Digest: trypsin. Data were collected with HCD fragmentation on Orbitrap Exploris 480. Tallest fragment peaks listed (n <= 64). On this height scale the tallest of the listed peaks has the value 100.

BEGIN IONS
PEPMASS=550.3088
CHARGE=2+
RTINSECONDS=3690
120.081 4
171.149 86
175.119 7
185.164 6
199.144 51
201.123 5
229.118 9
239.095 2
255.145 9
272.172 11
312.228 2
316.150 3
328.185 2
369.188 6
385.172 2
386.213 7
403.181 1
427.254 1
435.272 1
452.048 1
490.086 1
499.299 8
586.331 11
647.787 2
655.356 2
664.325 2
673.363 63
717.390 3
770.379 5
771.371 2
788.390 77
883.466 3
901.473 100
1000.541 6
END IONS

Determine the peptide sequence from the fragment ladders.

Since the precursor at m/z 550.3088 has charge 2+, its neutral mass is 1098.603 Da.

y ladder, starting at 19.018 for water plus a proton, read from the C-terminus:
y1 175.119: +156.101 = R
y2 272.172: +97.053 = P
y3 386.213: +114.041 = N
y4 499.299: +113.086 = L/I
y5 586.331: +87.032 = S
y6 673.363: +87.032 = S
y7 788.390: +115.027 = D
y8 901.473: +113.083 = L/I
y9 1000.541: +99.068 = V
The whole peptide (MH+) lies 99.07 above the last y ion, matching V

Take a proton (1.007) as the start and read the b series from the N-terminus:
b2 199.144: +198.137 = a gap consistent with V + V
b3 312.228: +113.084 = L/I
b4 427.254: +115.026 = D

Peptide matched to the spectrum: VVIDSSINPR, computed mass 1098.603 Da. Telling L from I takes more than these masses.

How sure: 0.99
Peaks accounted for: 171.149 (a2) | 175.119 (y1) | 199.144 (b2) | 201.123 (int SI) | 229.118 (int ID) | 255.145 (y2-NH3) | 272.172 (y2) | 312.228 (b3) | 316.150 (int IDS) | 328.185 (int VID) | 369.188 (y3-NH3) | 386.213 (y3) | 403.181 (int IDSS) | 427.254 (b4) | 499.299 (y4) | 586.331 (y5) | 655.356 (y6-H2O) | 673.363 (y6) | 770.379 (y7-H2O) | 788.390 (y7) | 883.466 (y8-H2O) | 901.473 (y8) | 1000.541 (y9)